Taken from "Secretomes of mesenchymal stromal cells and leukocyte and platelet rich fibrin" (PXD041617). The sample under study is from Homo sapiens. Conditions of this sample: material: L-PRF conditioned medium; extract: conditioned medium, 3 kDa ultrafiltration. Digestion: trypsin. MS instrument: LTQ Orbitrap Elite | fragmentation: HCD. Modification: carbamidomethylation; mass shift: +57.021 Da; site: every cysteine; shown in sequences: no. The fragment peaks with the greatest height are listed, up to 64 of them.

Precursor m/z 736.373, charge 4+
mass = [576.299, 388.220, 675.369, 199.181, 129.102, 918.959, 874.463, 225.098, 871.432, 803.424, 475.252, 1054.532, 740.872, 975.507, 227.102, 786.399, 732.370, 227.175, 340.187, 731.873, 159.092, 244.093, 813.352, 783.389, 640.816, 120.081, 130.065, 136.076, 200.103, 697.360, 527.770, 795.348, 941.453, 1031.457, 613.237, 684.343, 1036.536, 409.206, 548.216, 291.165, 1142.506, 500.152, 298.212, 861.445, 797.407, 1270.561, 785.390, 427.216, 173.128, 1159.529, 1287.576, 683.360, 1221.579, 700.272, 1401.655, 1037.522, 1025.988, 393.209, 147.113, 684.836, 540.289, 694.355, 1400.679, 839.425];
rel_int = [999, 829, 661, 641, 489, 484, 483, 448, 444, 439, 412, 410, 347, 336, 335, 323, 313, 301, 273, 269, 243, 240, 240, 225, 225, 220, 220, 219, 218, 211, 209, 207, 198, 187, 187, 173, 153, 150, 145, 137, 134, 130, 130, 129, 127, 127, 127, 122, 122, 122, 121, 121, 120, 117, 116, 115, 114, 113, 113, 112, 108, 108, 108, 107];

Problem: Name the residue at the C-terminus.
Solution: The residue is lysine (K).

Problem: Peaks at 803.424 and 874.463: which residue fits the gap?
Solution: The gap is 71.039, which matches alanine (A), residue mass 71.037.

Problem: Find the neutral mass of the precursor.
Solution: From (m/z − 1.00728) × 4 we get 2941.463 Da.

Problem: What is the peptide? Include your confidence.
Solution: {"SHCDLSLKIPEISIQDMTAQVTSPSGK": "99%"}

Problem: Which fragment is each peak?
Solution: 576.30 [y6+], 388.22 [y4+], 675.37 [y7+], 129.10 [y1-H2O+], 918.96 [b16++], 874.46 [y9+], 225.10 [b2+], 803.42 [y8+], 475.25 [y5+], 1054.53 [b9+], 740.87 [b13++], 975.51 [y10+], 227.10 [int. PE], 786.40 [y8-NH3+], 732.37 [b13-NH3++], 340.19 [int. IPE], 731.87 [y14++], 244.09 [int. QD], 813.35 [b7+], 640.82 [b11++], 200.10 [int. AQ], 697.36 [b12++], 527.77 [b9++], 795.35 [b7-H2O+], 941.45 [b8+], 613.24 [b5+], 1036.54 [b9-H2O+], 291.17 [y3+], 500.15 [b4+], 861.45 [b15++], 797.41 [b14++], 427.22 [int. PEIS], 1221.58 [y12+], 700.27 [b6+], 1037.52 [b9-NH3+], 1025.99 [b18-H2O++], 393.21 [y8-H2O++], 147.11 [y1+]

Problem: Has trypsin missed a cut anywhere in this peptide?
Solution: 1 left uncut: after K8.

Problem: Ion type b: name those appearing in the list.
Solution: b2, b4, b5, b6, b7, b8, b9, b11, b12, b13, b14, b15 and b16.